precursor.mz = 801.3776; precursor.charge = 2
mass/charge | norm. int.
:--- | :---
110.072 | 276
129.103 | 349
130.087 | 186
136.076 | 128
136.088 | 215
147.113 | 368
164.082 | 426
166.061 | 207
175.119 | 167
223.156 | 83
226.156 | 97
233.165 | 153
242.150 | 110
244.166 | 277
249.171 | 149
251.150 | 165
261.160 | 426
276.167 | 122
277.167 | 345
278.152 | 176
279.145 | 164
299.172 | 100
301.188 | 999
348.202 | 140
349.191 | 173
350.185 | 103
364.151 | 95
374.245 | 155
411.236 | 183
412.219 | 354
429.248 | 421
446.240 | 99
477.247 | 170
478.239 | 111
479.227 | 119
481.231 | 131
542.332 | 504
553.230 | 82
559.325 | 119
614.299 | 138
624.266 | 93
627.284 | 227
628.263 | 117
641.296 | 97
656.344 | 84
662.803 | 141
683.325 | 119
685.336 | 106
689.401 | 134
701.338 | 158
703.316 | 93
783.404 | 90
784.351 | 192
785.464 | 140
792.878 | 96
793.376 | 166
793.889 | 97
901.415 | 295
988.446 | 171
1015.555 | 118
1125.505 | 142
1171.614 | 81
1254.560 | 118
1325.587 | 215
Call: [Delta:H(2)C(2)]-HLAEHSPYYEAMK, 90%
Modified residues: an acetaldehyde adduct on the N-terminus
Share of listed intensity explained: 44%
Source protein: Heat shock protein 75 kDa, mitochondrial (TRAP1, Q12931)
Species: Homo sapiens
Stretches of unproven order: P7-Y8
Peak identities: 147.113 -> y1, 278.152 -> y2, 349.191 -> y3, 478.239 -> y4, 641.296 -> y5, 901.415 -> y7, 988.446 -> y8, 1125.505 -> y9, 1254.560 -> y10, 1325.587 -> y11, 164.082 -> b1, 277.167 -> b2, 348.202 -> b3, 477.247 -> b4, 701.338 -> b6, 481.231 -> b8++, 627.284 -> b10++, 662.803 -> b11++, 129.103 -> y1-H2O, 130.087 -> y1-NH3, 624.266 -> y5-NH3, 683.325 -> b6-H2O, 136.088 -> a1, 249.171 -> a2, 364.151 -> int YEA, 553.230 -> int PYYE, 110.072 -> imm(H), 136.076 -> imm(Y)

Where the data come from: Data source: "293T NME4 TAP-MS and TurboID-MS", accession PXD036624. Sampled organism(s): Homo sapiens. Experimental condition: strain: HEK293T; material: cells; treatment: bait: NME4. Protease: trypsin. Measured on Q Exactive HF (HCD).